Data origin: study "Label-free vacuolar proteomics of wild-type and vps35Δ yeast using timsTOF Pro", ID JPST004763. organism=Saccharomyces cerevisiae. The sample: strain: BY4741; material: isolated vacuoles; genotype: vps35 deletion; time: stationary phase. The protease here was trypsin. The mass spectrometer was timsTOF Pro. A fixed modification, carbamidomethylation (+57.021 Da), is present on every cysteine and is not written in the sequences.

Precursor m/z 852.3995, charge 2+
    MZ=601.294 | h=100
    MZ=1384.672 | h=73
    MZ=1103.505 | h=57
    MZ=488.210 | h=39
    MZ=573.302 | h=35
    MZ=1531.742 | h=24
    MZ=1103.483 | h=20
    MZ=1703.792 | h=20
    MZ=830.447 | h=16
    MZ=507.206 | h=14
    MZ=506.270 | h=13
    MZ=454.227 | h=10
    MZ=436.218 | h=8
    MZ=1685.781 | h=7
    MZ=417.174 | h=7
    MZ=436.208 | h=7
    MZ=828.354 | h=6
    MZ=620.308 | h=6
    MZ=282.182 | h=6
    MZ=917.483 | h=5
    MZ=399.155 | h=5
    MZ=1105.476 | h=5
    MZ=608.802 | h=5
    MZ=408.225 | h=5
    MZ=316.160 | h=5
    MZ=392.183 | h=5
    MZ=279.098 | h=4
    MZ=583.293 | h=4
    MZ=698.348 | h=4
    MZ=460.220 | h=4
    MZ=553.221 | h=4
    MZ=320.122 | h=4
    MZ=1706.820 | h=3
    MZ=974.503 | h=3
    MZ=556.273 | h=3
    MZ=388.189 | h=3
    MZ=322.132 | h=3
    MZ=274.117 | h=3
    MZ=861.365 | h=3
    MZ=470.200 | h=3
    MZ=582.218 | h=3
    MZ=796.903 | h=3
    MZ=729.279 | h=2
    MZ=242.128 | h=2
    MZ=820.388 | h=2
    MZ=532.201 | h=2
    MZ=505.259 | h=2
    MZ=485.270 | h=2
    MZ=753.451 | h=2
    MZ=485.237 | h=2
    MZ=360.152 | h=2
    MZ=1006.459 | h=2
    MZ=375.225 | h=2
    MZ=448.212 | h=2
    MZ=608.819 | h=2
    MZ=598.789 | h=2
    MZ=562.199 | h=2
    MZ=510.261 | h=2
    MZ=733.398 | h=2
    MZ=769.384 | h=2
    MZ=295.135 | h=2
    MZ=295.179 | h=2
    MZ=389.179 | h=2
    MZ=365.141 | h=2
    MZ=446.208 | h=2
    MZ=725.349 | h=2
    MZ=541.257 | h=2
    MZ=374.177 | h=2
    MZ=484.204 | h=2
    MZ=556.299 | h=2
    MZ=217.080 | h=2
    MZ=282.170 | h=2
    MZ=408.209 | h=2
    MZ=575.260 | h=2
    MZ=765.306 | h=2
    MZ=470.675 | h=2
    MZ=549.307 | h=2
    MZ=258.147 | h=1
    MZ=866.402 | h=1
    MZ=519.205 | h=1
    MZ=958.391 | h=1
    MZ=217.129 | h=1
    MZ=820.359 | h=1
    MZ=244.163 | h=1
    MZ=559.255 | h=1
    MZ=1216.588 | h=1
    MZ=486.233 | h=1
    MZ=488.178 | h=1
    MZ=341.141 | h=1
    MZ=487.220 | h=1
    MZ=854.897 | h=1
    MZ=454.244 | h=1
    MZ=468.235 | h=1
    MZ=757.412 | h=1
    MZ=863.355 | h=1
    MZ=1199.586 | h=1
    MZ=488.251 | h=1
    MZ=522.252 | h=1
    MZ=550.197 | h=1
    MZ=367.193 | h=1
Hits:
- GDFPALPADAENMVEK: 99%
PTMs: none
Formula: C74H114N18O26S
Precursor error: -1.6 ppm
Explained intensity: 64%
Bond coverage: 11 of 15
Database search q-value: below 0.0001
Protein match: Serine/threonine protein kinase KIN1 (KIN1, P13185)
Location: 709-724
Taxon: Saccharomyces cerevisiae
Residues whose order the peaks leave open: G1-D2, A10-E11, V14-K16
Peaks accounted for: 258.15: y2-H2O; 282.18: int(PAL); 320.12: b3; 360.15: int(DFP); 375.23: y3; 389.18: a4; 417.17: b4; 460.22: a5; 470.20: b5-H2O; 484.20: int(PADAE); 488.21: b5; 488.25: y4-H2O; 506.27: y4; 573.30: a6; 583.29: b6-H2O; 601.29: b6; 608.80: y11(2+); 620.31: y5; 698.35: b7; 769.38: b8; 820.39: y7; 866.40: b9-H2O; 1006.46: y9; 1103.51: y10; 1216.59: y11; 1384.67: y13; 1531.74: y14; 1703.79: precursor